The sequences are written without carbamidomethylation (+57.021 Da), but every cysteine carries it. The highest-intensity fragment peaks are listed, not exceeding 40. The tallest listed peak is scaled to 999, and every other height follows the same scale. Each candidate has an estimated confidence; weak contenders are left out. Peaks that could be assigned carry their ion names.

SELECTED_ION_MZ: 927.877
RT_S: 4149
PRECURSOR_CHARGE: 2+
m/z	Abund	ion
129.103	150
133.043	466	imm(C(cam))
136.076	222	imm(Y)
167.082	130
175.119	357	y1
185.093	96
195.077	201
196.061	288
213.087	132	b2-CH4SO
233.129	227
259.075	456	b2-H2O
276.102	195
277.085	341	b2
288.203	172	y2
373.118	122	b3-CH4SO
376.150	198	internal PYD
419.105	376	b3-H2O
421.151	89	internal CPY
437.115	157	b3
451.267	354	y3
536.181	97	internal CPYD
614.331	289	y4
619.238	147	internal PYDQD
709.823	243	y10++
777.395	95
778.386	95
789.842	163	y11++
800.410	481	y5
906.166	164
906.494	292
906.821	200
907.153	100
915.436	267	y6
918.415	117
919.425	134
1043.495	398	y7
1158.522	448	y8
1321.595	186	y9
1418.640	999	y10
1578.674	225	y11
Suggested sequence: EM(ox)CPYDQDWYYIR
Probability: 99%
Elemental formula: C83H111N19O26S2
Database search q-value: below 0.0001
Protein: 40S ribosomal protein S19 (Esi_0187_0055, D7FP92)
Residues: 49-61
Observed mass: 1853.739 Da
Order not fixed by the main ion series: E1-M2

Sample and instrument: The sample material stems from Ectocarpus siliculosus. The study surveys histone post-translational modifications in the brown alga Ectocarpus by mass spectrometry of gel-purified histones. It combines this census with ChIP-seq and RNA-seq of sporophyte and gametophyte generations to relate histone marks to generation-biased gene expression. The deposited runs are identification runs. Recorded for this sample: strain: Ec32; material: histones from isolated nuclei; extract: acid-extracted histones, SDS-PAGE gel band, protease digest. Peptides were produced with trypsin as the protease. Acquisition: HCD on Q Exactive HF-X.